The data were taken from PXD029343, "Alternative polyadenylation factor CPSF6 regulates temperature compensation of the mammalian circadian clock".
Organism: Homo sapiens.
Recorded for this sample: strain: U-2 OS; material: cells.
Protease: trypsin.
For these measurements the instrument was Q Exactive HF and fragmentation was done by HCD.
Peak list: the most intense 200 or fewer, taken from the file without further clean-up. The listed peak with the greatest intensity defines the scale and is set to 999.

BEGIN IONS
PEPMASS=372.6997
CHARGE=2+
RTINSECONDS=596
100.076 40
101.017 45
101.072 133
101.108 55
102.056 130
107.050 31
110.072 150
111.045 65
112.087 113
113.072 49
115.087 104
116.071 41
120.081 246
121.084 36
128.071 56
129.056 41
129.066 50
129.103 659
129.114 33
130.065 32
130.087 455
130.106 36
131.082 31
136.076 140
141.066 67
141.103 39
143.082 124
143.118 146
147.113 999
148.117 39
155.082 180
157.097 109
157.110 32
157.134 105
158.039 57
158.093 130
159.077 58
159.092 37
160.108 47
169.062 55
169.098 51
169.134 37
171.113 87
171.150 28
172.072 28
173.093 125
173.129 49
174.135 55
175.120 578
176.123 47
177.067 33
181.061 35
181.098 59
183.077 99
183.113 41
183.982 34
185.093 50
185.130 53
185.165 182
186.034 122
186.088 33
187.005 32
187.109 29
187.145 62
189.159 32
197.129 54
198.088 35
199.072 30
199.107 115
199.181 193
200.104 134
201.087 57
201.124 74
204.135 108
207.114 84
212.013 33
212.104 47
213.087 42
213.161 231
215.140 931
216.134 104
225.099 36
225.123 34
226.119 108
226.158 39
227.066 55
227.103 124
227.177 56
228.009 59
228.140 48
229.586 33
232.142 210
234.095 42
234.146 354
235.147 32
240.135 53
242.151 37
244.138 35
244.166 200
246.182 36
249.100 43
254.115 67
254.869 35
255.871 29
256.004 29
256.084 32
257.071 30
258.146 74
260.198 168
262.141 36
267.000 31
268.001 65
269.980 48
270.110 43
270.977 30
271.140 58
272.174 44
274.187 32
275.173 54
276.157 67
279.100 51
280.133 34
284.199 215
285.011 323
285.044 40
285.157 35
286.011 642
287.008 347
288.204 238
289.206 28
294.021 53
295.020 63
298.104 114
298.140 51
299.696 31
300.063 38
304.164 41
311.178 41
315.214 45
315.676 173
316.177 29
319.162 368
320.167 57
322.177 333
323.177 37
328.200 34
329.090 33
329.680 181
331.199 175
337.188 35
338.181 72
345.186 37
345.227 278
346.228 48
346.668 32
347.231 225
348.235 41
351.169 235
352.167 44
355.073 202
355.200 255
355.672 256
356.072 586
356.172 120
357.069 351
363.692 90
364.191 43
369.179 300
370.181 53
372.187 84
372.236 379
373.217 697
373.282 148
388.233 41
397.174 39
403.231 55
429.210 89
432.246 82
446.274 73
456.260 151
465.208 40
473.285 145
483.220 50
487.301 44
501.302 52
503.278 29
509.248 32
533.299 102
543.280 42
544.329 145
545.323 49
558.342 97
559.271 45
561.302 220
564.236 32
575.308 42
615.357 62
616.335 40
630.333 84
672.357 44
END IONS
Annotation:
147.113: y1+ +K
262.141: y2+ +D
319.162: y3+ +G
432.246: y4+ +I
533.299: y5+ +T
315.676: y6++ +P
212.104: b2+ +NP
129.103: y1-H2O+
130.087: y1-NH3+
258.146: y5-H2O++
285.157: a3+
363.692: precursor-H2O++
101.108: imm K
148.117: y1+ 13C
316.177: y6++ 13C
320.167: y3+ 13C
364.191: precursor-H2O++ 13C
Peptide call: NPTIGDK
Match confidence: 0.90
Modified residues: none; Share of listed intensity explained: 15%; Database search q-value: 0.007; Protein: DNA-directed RNA polymerase I subunit RPA2 (POLR1B, Q9H9Y6); Residues: 876-882; Protein's organism: Homo sapiens; Observed mass: 743.385 Da; Residues whose order the peaks leave open: none